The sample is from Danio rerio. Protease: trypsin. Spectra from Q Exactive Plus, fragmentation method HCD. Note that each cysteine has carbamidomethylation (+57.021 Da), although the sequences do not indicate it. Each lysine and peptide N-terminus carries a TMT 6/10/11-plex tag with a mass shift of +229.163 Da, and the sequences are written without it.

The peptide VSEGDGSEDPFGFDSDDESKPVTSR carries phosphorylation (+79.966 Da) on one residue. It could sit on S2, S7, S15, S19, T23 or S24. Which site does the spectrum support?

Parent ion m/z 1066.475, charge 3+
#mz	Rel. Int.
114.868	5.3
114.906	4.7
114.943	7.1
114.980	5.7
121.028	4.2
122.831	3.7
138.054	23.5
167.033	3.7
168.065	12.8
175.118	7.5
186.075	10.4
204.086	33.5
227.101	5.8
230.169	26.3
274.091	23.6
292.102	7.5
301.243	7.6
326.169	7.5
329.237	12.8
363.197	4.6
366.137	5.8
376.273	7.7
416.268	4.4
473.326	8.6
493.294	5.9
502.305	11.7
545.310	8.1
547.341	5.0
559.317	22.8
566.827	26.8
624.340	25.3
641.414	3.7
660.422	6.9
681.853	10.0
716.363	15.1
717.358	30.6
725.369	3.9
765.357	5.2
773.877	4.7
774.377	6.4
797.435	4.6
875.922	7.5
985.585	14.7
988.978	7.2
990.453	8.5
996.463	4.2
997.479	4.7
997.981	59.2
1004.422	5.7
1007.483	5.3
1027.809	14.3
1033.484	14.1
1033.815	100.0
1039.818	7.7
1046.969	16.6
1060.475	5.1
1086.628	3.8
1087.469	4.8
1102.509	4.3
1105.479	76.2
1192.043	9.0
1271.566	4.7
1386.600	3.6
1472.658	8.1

S15 bears the modification, and the peptide is VSEGDGSEDPFGFDS[Phospho]DDESKPVTSR. Compatible with y7^2 at 502.305, y8^2 at 566.827 and y9^2 at 624.340: S15. Not compatible: S19. b8 at 990.453, y16^2 at 1046.969 and b9 at 1105.479 can be explained by S15 but not by S7. The site that agrees with y5 at 559.317, y8^2 at 566.827 and y9^2 at 624.340 is S15 and not T23.

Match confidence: good
Peak assignments: 175.118 -> y1 | 230.169 -> cleaved tag | 301.243 -> a1 | 329.237 -> b1 | 363.197 -> y3 | 416.268 -> b2 | 502.305 -> y7^2 | 545.310 -> b3 | 559.317 -> y5 | 566.827 -> y8^2 | 624.340 -> y9^2 | 641.414 -> SKPV internal | 681.853 -> y10^2 | 716.363 -> y11-H3PO4^2 | 717.358 -> b5 | 765.357 -> y11^2 | 773.877 -> y12-H3PO4^2 | 774.377 -> b6 | 875.922 -> y14-H3PO4^2 | 990.453 -> b8 | 997.981 -> y16-H3PO4^2 | 1033.815 -> p-H3PO4^3 | 1046.969 -> y16^2 | 1060.475 -> p-H2O^3 | 1087.469 -> b9-H2O | 1105.479 -> b9 | 1192.043 -> y20-H3PO4^2